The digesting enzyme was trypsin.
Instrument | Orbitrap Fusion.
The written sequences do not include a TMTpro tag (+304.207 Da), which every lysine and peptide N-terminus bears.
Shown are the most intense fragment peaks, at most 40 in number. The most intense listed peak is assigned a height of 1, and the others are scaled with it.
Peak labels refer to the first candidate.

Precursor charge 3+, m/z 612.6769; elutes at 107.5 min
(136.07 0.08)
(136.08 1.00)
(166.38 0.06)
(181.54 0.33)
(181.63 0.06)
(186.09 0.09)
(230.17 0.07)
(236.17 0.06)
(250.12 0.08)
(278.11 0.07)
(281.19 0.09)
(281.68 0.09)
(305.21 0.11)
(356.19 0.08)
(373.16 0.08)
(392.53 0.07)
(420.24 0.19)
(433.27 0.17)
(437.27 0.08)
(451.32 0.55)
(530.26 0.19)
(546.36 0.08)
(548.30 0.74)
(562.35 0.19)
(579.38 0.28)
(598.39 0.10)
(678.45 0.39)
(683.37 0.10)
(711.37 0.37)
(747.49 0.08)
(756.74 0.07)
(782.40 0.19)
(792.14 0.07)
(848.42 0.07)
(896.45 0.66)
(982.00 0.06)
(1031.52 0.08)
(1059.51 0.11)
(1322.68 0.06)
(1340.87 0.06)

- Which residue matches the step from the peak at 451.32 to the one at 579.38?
  Observed difference: 128.06. Matching residue: glutamine (Q). Residue mass: 128.06.

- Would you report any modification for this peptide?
  None to report.

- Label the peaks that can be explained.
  [(451.32, "y1"), (579.38, "y2"), (678.45, "y3"), (420.24, "b1"), (548.30, "b2"), (711.37, "b3"), (782.40, "b4"), (896.45, "b5"), (1059.51, "b6"), (562.35, "y2-NH3"), (281.68, "y2-NH3(2+)"), (683.37, "a3"), (1031.52, "a6"), (186.09, "int AN"), (250.12, "int NY-CO"), (278.11, "int NY"), (136.08, "Y immonium"), (305.21, "whole tag")]

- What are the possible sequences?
    DQYANYVVQK, probability 0.99